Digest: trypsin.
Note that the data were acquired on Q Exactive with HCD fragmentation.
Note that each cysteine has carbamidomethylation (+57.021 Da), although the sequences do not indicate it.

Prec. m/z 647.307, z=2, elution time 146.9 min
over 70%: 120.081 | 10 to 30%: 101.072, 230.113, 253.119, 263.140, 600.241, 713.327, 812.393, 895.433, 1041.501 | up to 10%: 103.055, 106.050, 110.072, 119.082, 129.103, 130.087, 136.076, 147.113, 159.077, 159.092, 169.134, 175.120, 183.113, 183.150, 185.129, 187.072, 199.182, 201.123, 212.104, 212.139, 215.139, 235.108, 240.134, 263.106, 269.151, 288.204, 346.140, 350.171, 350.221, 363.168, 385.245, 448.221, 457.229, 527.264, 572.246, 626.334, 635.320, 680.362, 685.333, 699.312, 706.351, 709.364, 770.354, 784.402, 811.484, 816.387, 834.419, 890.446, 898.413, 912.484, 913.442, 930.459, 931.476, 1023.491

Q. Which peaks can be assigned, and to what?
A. 106.050 is y1, 253.119 is y2, 187.072 is b2, 600.241 is b5, 713.327 is b6, 812.393 is b7, 913.442 is b8, 457.229 is b8++, 1041.501 is b9, 235.108 is y2-H2O, 363.168 is y3-H2O, 895.433 is b8-H2O, 448.221 is b8-H2O++, 1023.491 is b9-H2O, 159.077 is a2, 572.246 is a5, 685.333 is a6, 784.402 is a7, 183.113 is int VT-H2O, 201.123 is int VT, 212.104 is int TQ-H2O, 230.113 is int TQ, 350.221 is int HIV, 527.264 is int FEHI, 101.072 is imm(Q), 110.072 is imm(H), 120.081 is imm(F)

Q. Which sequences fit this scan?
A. DAFEHIVTQFS [almost certain, 99%]

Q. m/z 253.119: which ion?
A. That peak, m/z 253.119, is y2: the last 2 residues (FS), charge 1+.

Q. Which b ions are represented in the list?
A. b2, b5, b6, b7, b8 and b9.

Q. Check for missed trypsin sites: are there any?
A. The peptide contains none.

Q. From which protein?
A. Nicotinamide phosphoribosyltransferase (NAMPT, P43490, Homo sapiens), residues 260 to 270; number of other genes with the same peptide: 8.